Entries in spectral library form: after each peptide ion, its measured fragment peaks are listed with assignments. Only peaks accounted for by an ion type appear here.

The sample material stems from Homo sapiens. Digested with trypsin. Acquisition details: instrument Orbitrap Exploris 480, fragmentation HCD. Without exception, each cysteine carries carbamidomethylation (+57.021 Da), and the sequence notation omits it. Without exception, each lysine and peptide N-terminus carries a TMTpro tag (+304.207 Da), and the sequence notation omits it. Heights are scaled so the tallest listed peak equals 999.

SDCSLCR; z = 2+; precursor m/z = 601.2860
	112.087;139 Imm-R-NH3
	157.108;36 y1-H2O
	158.092;140 y1-NH3
	175.119;604 y1
	305.215;59 whole tag
	318.123;315 y2-NH3
	335.150;100 y2
	343.143;49 CSL-H2O internal
	345.086;37 DCS-H2O internal
	361.154;56 CSL internal
	363.097;63 DCS internal
	392.246;48 b1
	431.207;73 y3-NH3
	448.233;91 y3
	507.274;215 b2
	518.238;26 y4-NH3
	535.266;79 y4
	639.310;37 a3
	667.304;117 b3
	677.286;55 y5-H2O
	678.267;80 y5-NH3
	695.297;999 y5
	726.341;92 a4
	736.326;107 b4-H2O
	754.336;305 b4
	793.296;46 y6-NH3
	810.323;72 y6
	839.427;86 a5
	849.410;36 b5-H2O
	867.420;88 b5
Confidence: 0.99

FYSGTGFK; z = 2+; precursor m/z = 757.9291
	120.081;197 Imm-F
	136.076;125 Imm-Y
	305.214;660 whole tag
	424.288;569 a1
	451.320;751 y1
	452.282;999 b1
	587.351;208 a2
	598.388;210 y2
	615.346;420 b2
	637.398;43 y3-H2O
	655.409;439 y3
	674.382;96 a3
	684.367;35 b3-H2O
	702.378;320 b3
	741.390;97 b4-H2O
	813.478;313 y5
	832.452;123 a5
	860.447;212 b5
	882.497;43 y6-H2O
	899.450;42 b6-H2O
	900.511;341 y6
	917.468;204 b6
	1036.541;176 a7
	1063.575;270 y7
	1064.530;155 b7
Confidence: 0.99

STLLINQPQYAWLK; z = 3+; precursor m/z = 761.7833
	136.076;68 Imm-Y
	159.091;116 Imm-W
	198.123;93 QP-CO internal
	226.118;470 QP internal
	228.134;75 IN internal
	243.109;149 NQ internal
	292.131;44 QY internal
	305.214;288 whole tag
	356.193;32 INQ internal
	389.181;170 PQY internal
	392.246;61 b1
	451.319;707 y1
	460.219;87 PQYA internal
	475.283;30 b2-H2O
	493.293;184 b2
	564.403;455 y2
	578.382;91 a3
	588.366;50 b3-H2O
	606.377;588 b3
	691.467;89 a4
	719.461;999 b4
	750.483;306 y3
	804.550;36 a5
	821.520;197 y4
	832.545;383 b5
	918.593;29 a6
	946.588;202 b6
	984.583;96 y5
	1046.655;29 a7
	1057.621;46 b7-NH3
	1074.647;194 b7
	1209.694;53 y7
Confidence: 0.99